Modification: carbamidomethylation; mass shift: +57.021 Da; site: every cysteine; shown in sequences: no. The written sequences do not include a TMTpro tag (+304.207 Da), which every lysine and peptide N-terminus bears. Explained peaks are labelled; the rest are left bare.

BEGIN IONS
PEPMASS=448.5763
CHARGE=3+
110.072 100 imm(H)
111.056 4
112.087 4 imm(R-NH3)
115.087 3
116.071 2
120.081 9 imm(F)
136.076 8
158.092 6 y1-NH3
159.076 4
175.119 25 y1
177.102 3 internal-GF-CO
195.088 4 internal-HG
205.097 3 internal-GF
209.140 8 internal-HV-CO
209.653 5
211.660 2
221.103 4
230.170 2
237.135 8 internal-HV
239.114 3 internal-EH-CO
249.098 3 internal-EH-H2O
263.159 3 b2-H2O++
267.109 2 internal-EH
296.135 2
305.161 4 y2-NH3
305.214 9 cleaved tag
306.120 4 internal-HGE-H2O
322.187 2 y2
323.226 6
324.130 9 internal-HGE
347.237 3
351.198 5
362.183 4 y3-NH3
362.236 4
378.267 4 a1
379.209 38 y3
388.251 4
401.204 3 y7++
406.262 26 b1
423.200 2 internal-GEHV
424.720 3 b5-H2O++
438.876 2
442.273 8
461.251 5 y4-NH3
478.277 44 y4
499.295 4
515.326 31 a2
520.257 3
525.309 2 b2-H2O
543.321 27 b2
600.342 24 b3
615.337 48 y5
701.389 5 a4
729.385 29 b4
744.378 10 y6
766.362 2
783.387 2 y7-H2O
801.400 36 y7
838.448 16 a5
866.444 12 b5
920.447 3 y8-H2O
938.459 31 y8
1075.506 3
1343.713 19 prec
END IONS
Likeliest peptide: THGEHVGFR 99%
Mods: only the fixed ones
Calculated mass: 1342.7067 Da
Precursor error: +0.3 ppm
Source protein: KDEL motif-containing protein 1 isoform X1 (KDELC1, A0A9F5IGE1)
Protein positions: 203-211
Protein's organism: Python bivittatus
Residues whose order the peaks leave open: none

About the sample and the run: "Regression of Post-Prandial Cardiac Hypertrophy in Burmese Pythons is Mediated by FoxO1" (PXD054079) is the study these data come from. Taxonomy: Python bivittatus. Sample conditions: material: heart ventricle tissue; mixed: pooled feeding timepoints (TMT multiplex). Digestion of the proteins employed trypsin. Tandem mass spectra were obtained on Q Exactive HF-X. Fragments with a clear isotope pattern were recalculated as singly charged ions.